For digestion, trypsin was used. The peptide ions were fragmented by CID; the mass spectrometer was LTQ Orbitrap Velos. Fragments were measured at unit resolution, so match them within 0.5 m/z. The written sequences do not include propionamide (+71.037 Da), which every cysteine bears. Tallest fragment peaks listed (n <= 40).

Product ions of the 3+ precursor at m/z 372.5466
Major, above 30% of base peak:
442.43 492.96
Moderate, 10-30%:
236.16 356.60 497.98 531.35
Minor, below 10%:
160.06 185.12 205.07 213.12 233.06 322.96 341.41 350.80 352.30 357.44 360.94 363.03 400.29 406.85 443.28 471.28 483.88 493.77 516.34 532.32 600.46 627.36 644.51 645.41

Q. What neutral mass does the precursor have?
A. 1114.618 Da, i.e. (m/z − 1.00728) × 3.

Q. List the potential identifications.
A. MTAVLEAPRK (confidence 99%)

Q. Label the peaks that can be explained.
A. 492.96 [y9 2+]; 442.43 [y8 2+]; 236.16 [y4 2+]; 233.06 [b2]; 406.85 [y7 2+]; 205.07 [a2]; 483.88 [y9-H2O 2+]; 627.36 [b6-H2O]; 645.41 [b6]; 516.34 [b5]

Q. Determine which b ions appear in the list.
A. b2, b5 and b6.

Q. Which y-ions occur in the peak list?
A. y4, y7, y8 and y9.